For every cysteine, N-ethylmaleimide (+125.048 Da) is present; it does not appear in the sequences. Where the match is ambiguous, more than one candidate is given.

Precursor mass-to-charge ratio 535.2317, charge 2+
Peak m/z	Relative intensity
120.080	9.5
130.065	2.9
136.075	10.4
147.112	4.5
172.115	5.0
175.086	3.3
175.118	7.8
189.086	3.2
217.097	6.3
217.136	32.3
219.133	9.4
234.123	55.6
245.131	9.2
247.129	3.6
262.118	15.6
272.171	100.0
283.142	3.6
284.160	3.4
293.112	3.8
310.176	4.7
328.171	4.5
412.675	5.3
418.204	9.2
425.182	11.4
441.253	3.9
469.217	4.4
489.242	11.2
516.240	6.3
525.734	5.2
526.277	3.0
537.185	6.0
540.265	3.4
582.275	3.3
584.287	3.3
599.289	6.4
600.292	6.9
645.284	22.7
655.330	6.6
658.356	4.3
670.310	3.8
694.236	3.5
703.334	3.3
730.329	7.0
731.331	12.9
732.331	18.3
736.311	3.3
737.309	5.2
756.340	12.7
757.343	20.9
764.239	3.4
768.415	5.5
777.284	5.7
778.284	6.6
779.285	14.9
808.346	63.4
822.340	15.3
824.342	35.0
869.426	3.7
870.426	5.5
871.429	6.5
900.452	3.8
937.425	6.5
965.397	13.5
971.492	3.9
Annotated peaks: 120.080 Imm-F; 136.075 Imm-Y; 175.118 y1; 234.123 a2; 262.118 b2; 272.171 y2; 293.112 internal-YE; 425.182 b3; 516.240 y4; 537.185 internal-YEED; 645.284 y5; 808.346 y6
Call: NFYEEDPR
Match confidence: near certain
Error: -2.2 ppm
Backbone bonds with an ion: 5 of 7
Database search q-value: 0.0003
Observed mass: 1068.449 Da
Residues the ladder does not order: N1-F2, E5-D6

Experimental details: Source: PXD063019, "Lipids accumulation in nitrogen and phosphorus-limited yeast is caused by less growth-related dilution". The study covers Yarrowia lipolytica and Rhodotorula toruloides. The sample: strain: IFO0880; material: cells; method: label-free data-dependent acquisition, Orbitrap Fusion Lumos. The digesting enzyme was trypsin. MS2 fragmentation method: HCD.